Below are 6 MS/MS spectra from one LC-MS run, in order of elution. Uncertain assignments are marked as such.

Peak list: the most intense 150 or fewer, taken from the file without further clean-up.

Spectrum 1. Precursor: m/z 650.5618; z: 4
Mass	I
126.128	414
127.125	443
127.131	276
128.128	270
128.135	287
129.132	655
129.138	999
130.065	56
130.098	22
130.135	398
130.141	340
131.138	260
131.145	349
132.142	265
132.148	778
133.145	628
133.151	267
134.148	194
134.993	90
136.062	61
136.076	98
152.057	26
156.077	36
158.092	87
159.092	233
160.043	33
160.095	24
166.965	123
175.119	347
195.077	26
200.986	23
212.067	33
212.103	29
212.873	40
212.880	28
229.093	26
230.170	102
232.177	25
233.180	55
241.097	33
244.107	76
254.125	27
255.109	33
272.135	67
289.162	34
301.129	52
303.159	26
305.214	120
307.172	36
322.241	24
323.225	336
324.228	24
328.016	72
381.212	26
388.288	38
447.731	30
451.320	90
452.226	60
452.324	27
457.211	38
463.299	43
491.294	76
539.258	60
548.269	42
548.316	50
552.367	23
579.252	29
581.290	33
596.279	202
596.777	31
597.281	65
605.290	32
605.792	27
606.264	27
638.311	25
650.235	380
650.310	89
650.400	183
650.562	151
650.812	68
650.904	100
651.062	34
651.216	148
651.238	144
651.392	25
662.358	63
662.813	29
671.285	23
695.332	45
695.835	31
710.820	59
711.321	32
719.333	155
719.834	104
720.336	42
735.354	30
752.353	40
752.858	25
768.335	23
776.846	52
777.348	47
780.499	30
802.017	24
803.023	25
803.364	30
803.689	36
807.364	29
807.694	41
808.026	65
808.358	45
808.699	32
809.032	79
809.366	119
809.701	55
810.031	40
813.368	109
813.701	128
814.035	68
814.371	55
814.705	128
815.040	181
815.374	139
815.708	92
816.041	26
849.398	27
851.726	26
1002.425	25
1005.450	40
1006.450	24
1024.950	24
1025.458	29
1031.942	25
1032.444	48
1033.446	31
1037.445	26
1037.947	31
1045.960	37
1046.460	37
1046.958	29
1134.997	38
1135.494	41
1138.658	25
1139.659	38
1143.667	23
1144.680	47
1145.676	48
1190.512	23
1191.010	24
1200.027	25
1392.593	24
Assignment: [TMTpro]-WGNNNRDNNNSNNRGNYNR with an M+2 precursor
Confidence in the match: 85%
Alternative assignments: none close
Intensity explained: 56%; Bonds covered: 10 of 18; Protein: Heterogeneous nuclear ribonucleoprotein U-like protein 1 (Hnrnpul1, Q8VDM6); Precursor neutral mass: 2598.218 Da (M+2 peak)
Peak assignments: reporter 126.128; reporter 127.125; reporter 127.131; reporter 128.128; reporter 128.135; reporter 129.132; reporter 129.138; reporter 130.135; reporter 130.141; reporter 131.138; reporter 131.145; reporter 132.142; reporter 132.148; reporter 133.145; reporter 133.151; reporter 134.148; immonium Y 136.076; y1-NH3 158.092; immonium W 159.092; immonium W isotope 160.095; y1 175.119; y2-NH3 272.135; y2 289.162; tag ion 305.214; y3 452.226; a1 463.299; b1 491.294; b2 548.316; b7++ 581.290; y5-NH3 606.264; b8++ 638.311; b3 662.358; b9++ 695.332; b9++ isotope 695.835; b10++ 752.353; b10++ isotope 752.858

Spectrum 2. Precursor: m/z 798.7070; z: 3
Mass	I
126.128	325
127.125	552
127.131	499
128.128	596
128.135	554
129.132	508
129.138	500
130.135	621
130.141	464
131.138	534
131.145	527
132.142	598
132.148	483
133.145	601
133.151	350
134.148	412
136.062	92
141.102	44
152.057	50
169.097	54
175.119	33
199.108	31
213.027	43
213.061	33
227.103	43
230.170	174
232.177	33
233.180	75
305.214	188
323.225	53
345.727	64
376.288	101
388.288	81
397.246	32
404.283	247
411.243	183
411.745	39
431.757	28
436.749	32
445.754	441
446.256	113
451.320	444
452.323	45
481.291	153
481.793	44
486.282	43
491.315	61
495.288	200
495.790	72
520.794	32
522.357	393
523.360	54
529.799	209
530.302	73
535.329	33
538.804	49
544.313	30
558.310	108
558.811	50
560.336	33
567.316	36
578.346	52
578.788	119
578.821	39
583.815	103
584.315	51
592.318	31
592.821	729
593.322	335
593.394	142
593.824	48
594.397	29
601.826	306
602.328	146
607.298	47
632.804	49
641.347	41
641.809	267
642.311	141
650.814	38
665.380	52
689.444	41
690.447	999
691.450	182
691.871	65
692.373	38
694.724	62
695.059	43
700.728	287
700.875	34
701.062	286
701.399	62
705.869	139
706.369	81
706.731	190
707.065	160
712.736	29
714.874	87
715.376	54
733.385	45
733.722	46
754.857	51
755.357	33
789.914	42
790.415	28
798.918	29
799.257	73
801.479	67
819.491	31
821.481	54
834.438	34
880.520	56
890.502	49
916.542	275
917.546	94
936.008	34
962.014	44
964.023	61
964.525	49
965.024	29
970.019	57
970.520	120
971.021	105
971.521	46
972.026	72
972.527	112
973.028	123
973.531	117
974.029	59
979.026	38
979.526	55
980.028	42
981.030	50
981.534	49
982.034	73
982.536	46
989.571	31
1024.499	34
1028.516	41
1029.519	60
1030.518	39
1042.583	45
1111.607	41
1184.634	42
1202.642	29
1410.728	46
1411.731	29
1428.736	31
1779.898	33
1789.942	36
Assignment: [TMTpro]-VSSSRS[Phospho]VS[Phospho]GS[Phospho]PEPAAK[TMTpro]
Confidence in the match: 99%
Alternative assignments: none close
Intensity explained: 63%; Bonds covered: 11 of 15; Protein: Serine/arginine repetitive matrix protein 1 (Srrm1, Q52KI8); Precursor neutral mass: 2393.099 Da
Peak assignments: reporter 126.128; reporter 127.125; reporter 127.131; reporter 128.128; reporter 128.135; reporter 129.132; reporter 129.138; reporter 130.135; reporter 130.141; reporter 131.138; reporter 131.145; reporter 132.142; reporter 132.148; reporter 133.145; reporter 133.151; reporter 134.148; internal PA-CO 141.102; internal PA 169.097; internal PE-CO 199.108; internal PE 227.103; tag ion 305.214; y4++ 345.727; a1 376.288; b1 404.283; b5++ 411.243; b5++ isotope 411.745; b6-H3PO4++ 445.754; b6-H3PO4++ isotope 446.256; y1 451.320; y1 isotope 452.323; b2 491.315; b7-H3PO4++ 495.288; b7-H3PO4++ isotope 495.790; y2 522.357; y2 isotope 523.360; b3-H2O 560.336; b3 578.346; b8-H3PO4++ 578.788; y3 593.394; y3 isotope 594.397; b9-H3PO4++ 607.298; b4 665.380; y4 690.447; y4 isotope 691.450; y5-H2O 801.479; y5 819.491; b5 821.481; b6-H3PO4 890.502; y6 916.542; y6 isotope 917.546; b7-H3PO4 989.571; y8-H3PO4 1042.583

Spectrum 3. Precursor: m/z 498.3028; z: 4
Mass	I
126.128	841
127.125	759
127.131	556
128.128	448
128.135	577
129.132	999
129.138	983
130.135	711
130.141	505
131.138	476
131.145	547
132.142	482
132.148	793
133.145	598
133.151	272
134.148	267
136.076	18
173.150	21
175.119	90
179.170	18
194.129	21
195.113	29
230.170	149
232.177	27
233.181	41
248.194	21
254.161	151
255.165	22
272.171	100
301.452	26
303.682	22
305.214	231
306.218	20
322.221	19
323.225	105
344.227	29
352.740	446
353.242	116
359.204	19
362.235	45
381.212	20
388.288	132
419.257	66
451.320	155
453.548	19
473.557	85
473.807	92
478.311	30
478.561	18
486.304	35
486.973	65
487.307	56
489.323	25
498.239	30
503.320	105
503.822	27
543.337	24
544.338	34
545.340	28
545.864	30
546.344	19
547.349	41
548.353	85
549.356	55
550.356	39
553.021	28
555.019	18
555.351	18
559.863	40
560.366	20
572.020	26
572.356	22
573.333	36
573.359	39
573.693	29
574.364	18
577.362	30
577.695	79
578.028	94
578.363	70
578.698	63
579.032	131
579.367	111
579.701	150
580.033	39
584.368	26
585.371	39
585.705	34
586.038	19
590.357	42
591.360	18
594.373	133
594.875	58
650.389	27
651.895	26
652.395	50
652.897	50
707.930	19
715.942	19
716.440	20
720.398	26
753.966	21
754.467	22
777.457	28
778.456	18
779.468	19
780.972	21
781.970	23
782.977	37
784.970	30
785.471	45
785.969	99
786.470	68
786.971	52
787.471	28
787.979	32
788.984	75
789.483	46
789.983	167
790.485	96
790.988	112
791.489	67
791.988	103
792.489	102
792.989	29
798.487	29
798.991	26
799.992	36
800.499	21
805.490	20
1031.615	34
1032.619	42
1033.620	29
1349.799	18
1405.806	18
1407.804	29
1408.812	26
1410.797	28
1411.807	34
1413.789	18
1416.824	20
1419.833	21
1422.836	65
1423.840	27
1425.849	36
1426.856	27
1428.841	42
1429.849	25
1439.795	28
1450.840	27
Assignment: [TMTpro]-GGPGK[TMTpro]LS[Phospho]PRK[TMTpro] with an M+1 precursor
Confidence in the match: 99%
Alternative assignments: none close
Intensity explained: 71%; Bonds covered: 7 of 9; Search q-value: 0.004; Precursor neutral mass: 1989.182 Da (M+1 peak)
Peak assignments: reporter 126.128; reporter 127.125; reporter 127.131; reporter 128.128; reporter 128.135; reporter 129.132; reporter 129.138; reporter 130.135; reporter 130.141; reporter 131.138; reporter 131.145; reporter 132.142; reporter 132.148; reporter 133.145; reporter 133.151; reporter 134.148; tag ion 305.214; tag ion isotope 306.218; y3-NH3++ 344.227; y3++ 352.740; y3++ isotope 353.242; b1 362.235; b2 419.257; y1 451.320; prec-H3PO4++++ 473.557; prec-H3PO4++++ isotope 473.807; b5++ 503.320; b5++ isotope 503.822; a4 545.340; a4 isotope 546.344; b6++ 559.863; b6++ isotope 560.366; b4 573.333; b7-H3PO4++ 594.373; b7-H3PO4++ isotope 594.875; y8-NH3++ 777.457; y8++ 785.969; y8++ isotope 786.470; y8++ 2nd isotope 786.971; y8++ 3rd isotope 787.471

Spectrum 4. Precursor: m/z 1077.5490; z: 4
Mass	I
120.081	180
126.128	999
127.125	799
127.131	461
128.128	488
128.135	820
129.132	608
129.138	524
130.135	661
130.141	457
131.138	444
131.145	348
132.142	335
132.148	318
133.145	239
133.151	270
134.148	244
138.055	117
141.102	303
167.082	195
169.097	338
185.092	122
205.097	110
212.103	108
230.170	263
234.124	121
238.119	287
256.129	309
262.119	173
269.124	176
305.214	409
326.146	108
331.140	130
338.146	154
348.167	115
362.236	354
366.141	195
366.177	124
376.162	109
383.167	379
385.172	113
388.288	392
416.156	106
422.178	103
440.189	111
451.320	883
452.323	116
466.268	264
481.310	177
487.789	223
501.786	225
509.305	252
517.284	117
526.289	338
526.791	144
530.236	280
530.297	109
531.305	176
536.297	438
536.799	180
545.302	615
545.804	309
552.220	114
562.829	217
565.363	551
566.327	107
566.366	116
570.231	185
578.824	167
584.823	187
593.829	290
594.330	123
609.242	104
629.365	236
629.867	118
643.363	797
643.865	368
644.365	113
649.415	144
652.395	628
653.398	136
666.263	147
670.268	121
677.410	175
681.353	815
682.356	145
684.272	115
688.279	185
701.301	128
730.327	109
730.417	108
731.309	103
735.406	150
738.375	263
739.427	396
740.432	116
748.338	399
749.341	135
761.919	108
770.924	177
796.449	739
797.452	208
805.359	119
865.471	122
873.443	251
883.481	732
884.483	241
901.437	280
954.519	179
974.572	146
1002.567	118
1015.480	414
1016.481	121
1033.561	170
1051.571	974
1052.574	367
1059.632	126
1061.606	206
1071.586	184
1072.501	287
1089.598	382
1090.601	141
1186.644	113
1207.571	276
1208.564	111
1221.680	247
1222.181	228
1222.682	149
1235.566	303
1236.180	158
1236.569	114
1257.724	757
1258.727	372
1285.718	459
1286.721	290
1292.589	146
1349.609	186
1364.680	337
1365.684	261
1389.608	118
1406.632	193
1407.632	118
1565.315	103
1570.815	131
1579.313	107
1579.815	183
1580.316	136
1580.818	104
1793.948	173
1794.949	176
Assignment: [TMTpro]-RASAGPSASPVPSAPSS[Phospho]PRPAAALPASESTDPASGSSNK[TMTpro] with an M+1 precursor
Confidence in the match: 60%
Alternative assignments: [TMTpro]-RASAGPSASPVPSAPSSPRPAAALPAS[Phospho]ESTDPASGSSNK[TMTpro] with an M+1 precursor (confidence 10%); [TMTpro]-RASAGPSASPVPSAPS[Phospho]SPRPAAALPASESTDPASGSSNK[TMTpro] with an M+1 precursor (confidence 10%); [TMTpro]-RASAGPSASPVPSAPSSPRPAAALPASES[Phospho]TDPASGSSNK[TMTpro] with an M+1 precursor (confidence 10%)
Protein: Terminal nucleotidyltransferase 4B (Tent4b, Q68ED3); Precursor neutral mass: 4306.167 Da (M+1 peak)
Peak assignments (top candidate): reporter 126.128; reporter 127.125; reporter 127.131; reporter 128.128; reporter 128.135; reporter 129.132; reporter 129.138; reporter 130.135; reporter 130.141; reporter 131.138; reporter 131.145; reporter 132.142; reporter 132.148; reporter 133.145; reporter 133.151; reporter 134.148; internal AP-CO 141.102; internal PS-H2O 167.082; internal AP 169.097; internal PS 185.092; internal PSA-H2O 238.119; internal PSA 256.129; tag ion 305.214; internal PASE 385.172; y1 451.320; y1 isotope 452.323; b7++ 466.268; b8++ 501.786; y8-H2O++ 517.284; y8++ 526.289; y8++ isotope 526.791; b9-H2O++ 536.297; b9-H2O++ isotope 536.799; b9++ 545.302; b9++ isotope 545.804; y2 565.363; y2 isotope 566.366; b10-H2O++ 584.823; b10++ 593.829; b10++ isotope 594.330; b11++ 643.363; b11++ isotope 643.865; b11++ 2nd isotope 644.365; y3 652.395; y3 isotope 653.398; b5-NH3 730.417; b13++ 735.406; y4 739.427; y4 isotope 740.432; b14-H2O++ 761.919; b14++ 770.924; y5 796.449; y5 isotope 797.452; y6-H2O 865.471; y6 883.481; y6 isotope 884.483; y7 954.519; a8 974.572; b8 1002.567; y8-H2O 1033.561; y8 1051.571; y8 isotope 1052.574; a9 1061.606; b9-H2O 1071.586; b9 1089.598; b9 isotope 1090.601; b10 1186.644; a11 1257.724; a11 isotope 1258.727; b11 1285.718; b11 isotope 1286.721; b31-H3PO4++ 1579.313; b31-H3PO4++ isotope 1579.815; b31-H3PO4++ 2nd isotope 1580.316; b31-H3PO4++ 3rd isotope 1580.818; b17-H3PO4 1793.948; b17-H3PO4 isotope 1794.949

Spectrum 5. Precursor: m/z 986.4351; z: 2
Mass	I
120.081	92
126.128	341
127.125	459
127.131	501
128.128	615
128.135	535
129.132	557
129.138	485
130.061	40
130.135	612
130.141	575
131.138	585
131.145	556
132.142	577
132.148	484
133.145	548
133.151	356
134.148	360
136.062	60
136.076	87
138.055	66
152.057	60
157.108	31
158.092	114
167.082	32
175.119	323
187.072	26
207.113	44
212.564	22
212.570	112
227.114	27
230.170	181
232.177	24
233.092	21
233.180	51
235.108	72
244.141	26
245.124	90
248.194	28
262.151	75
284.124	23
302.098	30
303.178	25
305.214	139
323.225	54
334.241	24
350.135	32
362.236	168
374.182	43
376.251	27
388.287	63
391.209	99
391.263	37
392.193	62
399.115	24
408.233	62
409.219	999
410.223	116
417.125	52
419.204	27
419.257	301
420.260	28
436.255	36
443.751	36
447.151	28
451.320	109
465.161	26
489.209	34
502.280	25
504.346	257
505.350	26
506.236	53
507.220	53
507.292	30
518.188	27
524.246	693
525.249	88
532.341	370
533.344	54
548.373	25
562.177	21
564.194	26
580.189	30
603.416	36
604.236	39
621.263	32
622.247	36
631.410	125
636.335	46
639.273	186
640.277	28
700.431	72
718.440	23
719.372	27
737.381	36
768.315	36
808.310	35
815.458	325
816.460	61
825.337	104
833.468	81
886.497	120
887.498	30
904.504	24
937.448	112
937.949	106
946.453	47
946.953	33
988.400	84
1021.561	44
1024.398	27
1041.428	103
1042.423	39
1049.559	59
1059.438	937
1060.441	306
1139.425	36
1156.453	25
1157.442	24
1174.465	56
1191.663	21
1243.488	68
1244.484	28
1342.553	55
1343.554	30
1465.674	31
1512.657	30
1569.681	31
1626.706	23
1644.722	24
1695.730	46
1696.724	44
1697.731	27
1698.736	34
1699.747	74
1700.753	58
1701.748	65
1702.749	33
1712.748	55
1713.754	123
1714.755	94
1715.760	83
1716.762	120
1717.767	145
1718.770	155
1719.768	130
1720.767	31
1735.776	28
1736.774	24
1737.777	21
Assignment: [TMTpro]-GGLVS[Phospho]DAYGEDDFSR
Confidence in the match: 99%
Alternative assignments: none close
Intensity explained: 82%; Bonds covered: 14 of 14; Protein: SAP30-binding protein (Sap30bp, Q02614); Precursor neutral mass: 1970.856 Da
Peak assignments: immonium F 120.081; reporter 126.128; reporter 127.125; reporter 127.131; reporter 128.128; reporter 128.135; reporter 129.132; reporter 129.138; reporter 130.135; reporter 130.141; reporter 131.138; reporter 131.145; reporter 132.142; reporter 132.148; reporter 133.145; reporter 133.151; reporter 134.148; immonium Y 136.076; y1-H2O 157.108; y1-NH3 158.092; y1 175.119; internal DA 187.072; internal AY-CO 207.113; internal AY 235.108; y2-H2O 244.141; y2-NH3 245.124; y2 262.151; internal GED 302.098; tag ion 305.214; a1 334.241; internal DAY 350.135; b1 362.236; y3-H2O 391.209; a2 391.263; y3-NH3 392.193; y3 409.219; y3 isotope 410.223; internal GEDD 417.125; b2 419.257; b2 isotope 420.260; internal YGED 465.161; a3 504.346; a3 isotope 505.350; y4-H2O 506.236; y4-NH3 507.220; y4 524.246; y4 isotope 525.249; b3 532.341; b3 isotope 533.344; a4 603.416; y5-H2O 621.263; y5-NH3 622.247; b4 631.410; y5 639.273; y5 isotope 640.277; b5-H3PO4 700.431; y6 768.315; y7-NH3 808.310; b6-H3PO4 815.458; b6-H3PO4 isotope 816.460; y7 825.337; b7-H3PO4 886.497; b7-H3PO4 isotope 887.498; prec-H3PO4++ 937.448; prec-H3PO4++ isotope 937.949; y8 988.400; y9-H2O 1041.428; y9-H2O isotope 1042.423; b8-H3PO4 1049.559; y9 1059.438; y9 isotope 1060.441; y10-H2O 1156.453; y10-NH3 1157.442; y10 1174.465; y11-H3PO4 1243.488; y11-H3PO4 isotope 1244.484; y12-H3PO4 1342.553; y12-H3PO4 isotope 1343.554; b12-H3PO4 1465.674; y14-H3PO4 1512.657

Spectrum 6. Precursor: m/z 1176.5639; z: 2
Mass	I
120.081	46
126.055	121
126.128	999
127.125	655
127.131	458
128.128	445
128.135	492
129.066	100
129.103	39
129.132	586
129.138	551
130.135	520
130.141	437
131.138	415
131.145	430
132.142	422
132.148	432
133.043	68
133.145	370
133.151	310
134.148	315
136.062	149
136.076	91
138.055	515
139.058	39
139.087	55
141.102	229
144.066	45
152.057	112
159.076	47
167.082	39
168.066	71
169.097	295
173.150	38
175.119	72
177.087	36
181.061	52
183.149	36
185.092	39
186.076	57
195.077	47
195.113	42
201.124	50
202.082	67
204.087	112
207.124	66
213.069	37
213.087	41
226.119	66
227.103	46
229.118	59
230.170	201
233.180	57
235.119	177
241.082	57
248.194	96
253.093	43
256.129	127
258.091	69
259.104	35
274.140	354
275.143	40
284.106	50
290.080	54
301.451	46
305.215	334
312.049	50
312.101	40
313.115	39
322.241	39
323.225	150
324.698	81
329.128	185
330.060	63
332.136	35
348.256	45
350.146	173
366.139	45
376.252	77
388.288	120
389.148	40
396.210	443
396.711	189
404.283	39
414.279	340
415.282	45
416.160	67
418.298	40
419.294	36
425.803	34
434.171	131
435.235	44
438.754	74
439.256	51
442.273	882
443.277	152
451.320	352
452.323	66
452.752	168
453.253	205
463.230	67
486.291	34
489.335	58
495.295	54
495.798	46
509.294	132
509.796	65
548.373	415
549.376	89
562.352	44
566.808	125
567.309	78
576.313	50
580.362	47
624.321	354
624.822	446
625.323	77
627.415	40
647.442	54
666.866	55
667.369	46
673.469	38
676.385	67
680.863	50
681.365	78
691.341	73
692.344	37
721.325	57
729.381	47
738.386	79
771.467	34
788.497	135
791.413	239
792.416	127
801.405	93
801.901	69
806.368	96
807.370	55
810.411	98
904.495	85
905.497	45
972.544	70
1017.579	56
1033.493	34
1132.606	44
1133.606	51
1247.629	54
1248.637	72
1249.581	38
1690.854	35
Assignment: [TMTpro]-HPHDIIDDIN[Deamidated]SGAVEC[Carbamidomethyl]PAS
Confidence in the match: 90%
Alternative assignments: [TMTpro]-HPHDIIDDINSGAVEC[Carbamidomethyl]PAS with an M+1 precursor (confidence 5%)
Intensity explained: 57%; Bonds covered: 11 of 18; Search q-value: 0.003; Protein: Large ribosomal subunit protein uL11 (Rpl12, P35979); Precursor neutral mass: 2351.113 Da
Peak assignments (top candidate): reporter 126.128; reporter 127.125; reporter 127.131; reporter 128.128; reporter 128.135; reporter 129.132; reporter 129.138; reporter 130.135; reporter 130.141; reporter 131.138; reporter 131.145; reporter 132.142; reporter 132.148; immonium C(cam) 133.043; reporter 133.145; reporter 133.151; reporter 134.148; y2-H2O 159.076; y2 177.087; y3-H2O 256.129; y3 274.140; y3 isotope 275.143; tag ion 305.215; internal C[Carbamidomethyl]PA 329.128; internal PHD 350.146; internal VEC[Carbamidomethyl] 389.148; a1 414.279; a1 isotope 415.282; y4-H2O 416.160; y4 434.171; b1 442.273; b1 isotope 443.277; internal PHDI 463.230; internal PHDII 576.313; b3 676.385; b9++ 680.863; b9++ isotope 681.365; internal PHDIID 691.341; internal PHDIID isotope 692.344; b4 791.413; b4 isotope 792.416; b12-H2O++ 801.405; b12-H2O++ isotope 801.901; b5 904.495; b5 isotope 905.497; b6 1017.579; b7 1132.606; b7 isotope 1133.606; b8 1247.629; b8 isotope 1248.637

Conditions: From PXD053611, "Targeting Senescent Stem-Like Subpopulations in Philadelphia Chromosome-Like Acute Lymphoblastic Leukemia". This sample is of Mus musculus origin. The sample: run type: fraction series; material: leukemia cells from xenograft; health: CRLF2-rearranged Ph-like B-cell acute lymphoblastic leukemia; treatment: ruxolitinib in vivo; extract: TiO2 phosphopeptide enrichment; mixed channels: ruxolitinib 0, 3, 7, 28, 56 days in two xenograft models; fraction: 15. Peptides were generated by digestion with trypsin. Fragment spectra were generated by HCD and measured on Q Exactive HF.